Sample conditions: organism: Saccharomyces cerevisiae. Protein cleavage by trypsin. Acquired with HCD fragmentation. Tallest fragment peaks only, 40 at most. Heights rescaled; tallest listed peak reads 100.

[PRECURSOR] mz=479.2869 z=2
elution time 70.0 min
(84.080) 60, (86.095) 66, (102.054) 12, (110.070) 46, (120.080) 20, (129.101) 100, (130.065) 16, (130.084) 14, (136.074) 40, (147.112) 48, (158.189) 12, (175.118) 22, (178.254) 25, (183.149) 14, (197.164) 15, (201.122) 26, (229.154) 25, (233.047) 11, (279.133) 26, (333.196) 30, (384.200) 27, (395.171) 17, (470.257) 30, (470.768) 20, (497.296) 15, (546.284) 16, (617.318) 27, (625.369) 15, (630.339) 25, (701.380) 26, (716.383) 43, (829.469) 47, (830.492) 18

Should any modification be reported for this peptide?
None.

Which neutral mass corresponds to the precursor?
M = (m/z − 1.00728) × 2 = 956.559 Da.

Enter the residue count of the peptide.
Residues: 7.

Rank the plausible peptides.
KLVFHWK [99%]

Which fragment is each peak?
imm(K-NH3) = 84.080, imm(L/I) = 86.095, imm(H) = 110.070, imm(F) = 120.080, y1-H2O = 129.101, y1-NH3 = 130.084, y1 = 147.112, y2 = 333.196, int. VFH = 384.200, y3 = 470.257, prec-NH3++ = 470.768, y4 = 617.318, y5 = 716.383, y6 = 829.469

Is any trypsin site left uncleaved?
Uncut after K1; total 1.

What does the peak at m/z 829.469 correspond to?
The peak at m/z 829.469 is y6: the last 6 residues (LVFHWK), charge 1+.

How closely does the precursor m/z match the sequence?
That is an error of -0.4 ppm, since the calculated m/z is 479.2871.